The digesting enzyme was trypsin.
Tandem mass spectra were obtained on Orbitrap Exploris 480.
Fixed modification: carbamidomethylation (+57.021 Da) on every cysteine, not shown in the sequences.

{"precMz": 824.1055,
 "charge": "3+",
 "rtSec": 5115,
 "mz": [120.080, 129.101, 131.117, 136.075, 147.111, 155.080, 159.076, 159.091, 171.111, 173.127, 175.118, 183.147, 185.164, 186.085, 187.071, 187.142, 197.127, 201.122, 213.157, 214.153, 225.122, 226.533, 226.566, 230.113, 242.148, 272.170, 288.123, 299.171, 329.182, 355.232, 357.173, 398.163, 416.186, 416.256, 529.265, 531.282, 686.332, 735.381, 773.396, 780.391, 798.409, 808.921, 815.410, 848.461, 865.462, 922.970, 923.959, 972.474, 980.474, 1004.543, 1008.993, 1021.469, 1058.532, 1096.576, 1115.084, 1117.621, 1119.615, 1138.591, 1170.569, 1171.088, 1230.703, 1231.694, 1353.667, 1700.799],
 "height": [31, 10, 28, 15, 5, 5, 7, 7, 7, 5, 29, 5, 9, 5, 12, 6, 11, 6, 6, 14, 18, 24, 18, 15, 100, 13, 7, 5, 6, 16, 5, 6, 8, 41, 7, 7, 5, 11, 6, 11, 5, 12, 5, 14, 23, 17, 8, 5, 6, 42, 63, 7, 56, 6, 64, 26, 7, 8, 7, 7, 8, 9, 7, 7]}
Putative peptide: LQIVGDDLFVTNPERLEDGIAR
Confidence: 98%
Competing matches: nothing close
Modifications: none | Chemical formula: C108H176N30O36 | Precursor mass error: +3.4 ppm | Share of listed intensity explained: 59% | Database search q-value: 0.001 | Neutral mass: 2469.295 Da
Assignments:
m/z 120.080: Imm-F
m/z 171.111: int. GI
m/z 173.127: int. VT-CO
m/z 175.118: y1
m/z 185.164: int. IV-CO
m/z 201.122: int. VT
m/z 213.157: int. IV
m/z 214.153: a2
m/z 225.122: b2-NH3
m/z 242.148: b2
m/z 355.232: b3
m/z 357.173: int. DGIA
m/z 416.256: y4
m/z 531.282: y5
m/z 735.381: y13^2
m/z 773.396: y7
m/z 808.921: y14^2
m/z 865.462: y15^2
m/z 922.970: y16^2
m/z 980.474: y17^2
m/z 1008.993: y18^2
m/z 1058.532: y19^2
m/z 1115.084: y20^2
m/z 1138.591: y10-NH3
m/z 1170.569: y21-NH3^2
m/z 1353.667: y12-NH3